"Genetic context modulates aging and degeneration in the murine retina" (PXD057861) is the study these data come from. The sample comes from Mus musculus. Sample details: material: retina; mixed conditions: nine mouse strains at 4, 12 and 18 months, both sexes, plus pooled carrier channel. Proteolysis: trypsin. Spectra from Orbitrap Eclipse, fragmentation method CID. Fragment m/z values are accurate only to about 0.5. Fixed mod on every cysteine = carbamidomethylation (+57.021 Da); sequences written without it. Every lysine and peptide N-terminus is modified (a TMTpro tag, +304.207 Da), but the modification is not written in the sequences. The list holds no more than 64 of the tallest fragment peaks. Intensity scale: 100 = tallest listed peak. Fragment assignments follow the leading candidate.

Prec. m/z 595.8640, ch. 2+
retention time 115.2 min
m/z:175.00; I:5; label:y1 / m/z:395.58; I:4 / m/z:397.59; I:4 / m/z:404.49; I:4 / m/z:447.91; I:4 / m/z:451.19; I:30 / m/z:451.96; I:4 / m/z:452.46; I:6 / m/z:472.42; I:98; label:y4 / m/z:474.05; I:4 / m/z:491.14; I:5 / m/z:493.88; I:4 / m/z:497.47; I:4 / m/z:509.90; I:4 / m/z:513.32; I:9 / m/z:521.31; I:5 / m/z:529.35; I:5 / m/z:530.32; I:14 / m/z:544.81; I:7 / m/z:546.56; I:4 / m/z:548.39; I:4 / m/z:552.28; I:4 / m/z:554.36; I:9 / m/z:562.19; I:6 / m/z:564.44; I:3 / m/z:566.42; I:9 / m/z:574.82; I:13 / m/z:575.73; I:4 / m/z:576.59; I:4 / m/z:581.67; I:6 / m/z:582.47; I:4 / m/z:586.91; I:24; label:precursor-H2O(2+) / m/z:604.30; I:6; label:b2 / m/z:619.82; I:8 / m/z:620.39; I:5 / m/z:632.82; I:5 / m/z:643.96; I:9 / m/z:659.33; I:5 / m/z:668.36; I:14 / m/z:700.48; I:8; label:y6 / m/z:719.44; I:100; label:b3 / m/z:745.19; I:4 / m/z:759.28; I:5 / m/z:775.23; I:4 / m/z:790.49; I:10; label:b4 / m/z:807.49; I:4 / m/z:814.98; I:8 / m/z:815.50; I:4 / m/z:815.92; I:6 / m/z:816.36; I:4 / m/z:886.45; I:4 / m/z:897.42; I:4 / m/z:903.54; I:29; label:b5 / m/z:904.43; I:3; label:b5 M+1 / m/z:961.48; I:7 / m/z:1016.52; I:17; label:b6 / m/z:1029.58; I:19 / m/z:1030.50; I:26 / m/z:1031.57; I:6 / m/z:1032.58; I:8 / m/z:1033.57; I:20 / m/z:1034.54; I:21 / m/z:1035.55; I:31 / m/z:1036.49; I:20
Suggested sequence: WLDALIR
ID confidence: 98%
PTMs: only the fixed ones; Backbone bonds with an ion: 6 of 6; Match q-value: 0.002; Protein: Phosphatidylinositol 3,4,5-trisphosphate-dependent Rac exchanger 1 protein (Prex1, Q69ZK0); Species: Mus musculus; Residues the ladder does not order: none